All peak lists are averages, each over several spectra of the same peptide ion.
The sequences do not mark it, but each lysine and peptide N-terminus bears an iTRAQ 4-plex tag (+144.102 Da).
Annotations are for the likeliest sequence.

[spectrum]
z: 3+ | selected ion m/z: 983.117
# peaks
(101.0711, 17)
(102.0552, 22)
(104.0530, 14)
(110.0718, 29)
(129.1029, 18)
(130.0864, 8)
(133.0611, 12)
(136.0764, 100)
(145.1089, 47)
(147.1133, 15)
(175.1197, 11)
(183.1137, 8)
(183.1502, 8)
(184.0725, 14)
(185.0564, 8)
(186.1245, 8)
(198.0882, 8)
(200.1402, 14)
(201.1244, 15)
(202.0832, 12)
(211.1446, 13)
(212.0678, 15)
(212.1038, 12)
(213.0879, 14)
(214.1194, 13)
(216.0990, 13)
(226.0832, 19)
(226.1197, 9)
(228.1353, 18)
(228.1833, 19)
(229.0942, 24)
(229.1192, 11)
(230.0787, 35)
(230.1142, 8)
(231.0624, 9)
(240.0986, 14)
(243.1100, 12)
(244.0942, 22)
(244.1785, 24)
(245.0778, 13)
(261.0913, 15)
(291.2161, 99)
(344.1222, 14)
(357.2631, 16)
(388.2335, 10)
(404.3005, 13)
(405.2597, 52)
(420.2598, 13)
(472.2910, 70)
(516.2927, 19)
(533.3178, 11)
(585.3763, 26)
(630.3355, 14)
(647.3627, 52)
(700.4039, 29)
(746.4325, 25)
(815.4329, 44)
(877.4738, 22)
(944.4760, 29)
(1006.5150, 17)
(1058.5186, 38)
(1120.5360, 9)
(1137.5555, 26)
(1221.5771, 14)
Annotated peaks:
- 101.0711: Imm-Q
- 102.0552: Imm-E
- 104.0530: Imm-M
- 136.0764: Imm-Y
- 145.1089: whole tag
- 186.1245: int NV-CO
- 201.1244: int ID-CO
- 202.0832: int ND-CO
- 214.1194: int NV
- 216.0990: int EN-CO
- 226.0832: int EN-H2O
- 229.1192: int ID
- 230.0787: int ND
- 231.0624: int DD
- 243.1100: int NQ
- 244.0942: int EN
- 244.1785: b(1)
- 245.0778: int DE
- 261.0913: int ME
- 291.2161: y(1)
- 344.1222: int NDN
- 357.2631: b(2)
- 388.2335: y(2)-NH3
- 405.2597: y(2)
- 472.2910: b(3)
- 516.2927: y(3)-NH3
- 533.3178: y(3)
- 585.3763: b(4)
- 630.3355: y(4)-NH3
- 647.3627: y(4)
- 700.4039: b(5)
- 746.4325: y(5)
- 815.4329: b(6)
- 877.4738: y(6)
- 944.4760: b(7)
- 1006.5150: y(7)
- 1058.5186: b(8)
- 1120.5360: y(8)-NH3
- 1137.5555: y(8)
- 1221.5771: b(9)
Assignment: VIDLDDENYM[Oxidation]NDNVMEMVNQNK [95%]
Modified residues: oxidation on M10; Molecular formula: C116[13C]6H195N31[15N]2O45S3; Monoisotopic mass: 2946.3289 Da; Backbone bonds with an ion: 17 of 21

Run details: The specimen is from Plasmodium falciparum. Fragmentation mode: HCD.